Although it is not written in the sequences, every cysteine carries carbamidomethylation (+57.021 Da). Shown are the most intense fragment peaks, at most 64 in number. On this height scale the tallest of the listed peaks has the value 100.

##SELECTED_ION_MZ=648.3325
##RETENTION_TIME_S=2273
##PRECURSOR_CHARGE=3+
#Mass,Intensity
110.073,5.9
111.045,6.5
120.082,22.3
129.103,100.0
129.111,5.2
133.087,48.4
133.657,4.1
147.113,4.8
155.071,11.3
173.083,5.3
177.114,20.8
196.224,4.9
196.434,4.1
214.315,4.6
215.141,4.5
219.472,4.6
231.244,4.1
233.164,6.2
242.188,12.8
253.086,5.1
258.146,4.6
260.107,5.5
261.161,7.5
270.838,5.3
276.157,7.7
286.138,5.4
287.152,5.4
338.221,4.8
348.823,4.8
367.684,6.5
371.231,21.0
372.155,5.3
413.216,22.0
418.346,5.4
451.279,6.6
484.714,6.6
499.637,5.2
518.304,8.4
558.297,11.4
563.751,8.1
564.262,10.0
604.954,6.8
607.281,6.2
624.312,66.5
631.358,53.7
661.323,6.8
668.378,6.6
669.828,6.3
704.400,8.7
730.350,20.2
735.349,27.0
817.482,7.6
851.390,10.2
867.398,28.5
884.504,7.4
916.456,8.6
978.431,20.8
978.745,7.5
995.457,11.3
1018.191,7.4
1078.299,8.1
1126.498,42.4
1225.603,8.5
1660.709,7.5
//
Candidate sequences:
1. IKELFSVMQDQPNHEK - 99%
PTMs: none | Chemical formula: C85H135N23O27S | Share of listed intensity explained: 56% | Residues whose order the peaks leave open: I1-K2, L4-V7, D10-Q11, P12-N13
Fragment ions: 129.10 -> y1-H2O | 624.31 -> y5 | 1126.50 -> y9 | 867.40 -> y7 | 735.35 -> y6-NH3 | 120.08 -> immonium F | 413.22 -> y3 | 371.23 -> b3 | 978.43 -> y8-NH3 | 177.11 -> b3-H2O++ | 242.19 -> b2 | 995.46 -> y8 | 563.75 -> y9++ | 276.16 -> y2 | 817.48 -> b7 | 261.16 -> internal LF | 367.68 -> y6-H2O++ | 607.28 -> y5-NH3 | 233.16 -> internal LF-CO | 110.07 -> immonium H | 260.11 -> internal MQ | 372.16 -> internal QDQ | 147.11 -> y1 | 258.15 -> y2-H2O

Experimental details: Sample from Homo sapiens. Proteins were subjected to digestion with trypsin. Precursor fragmentation: HCD.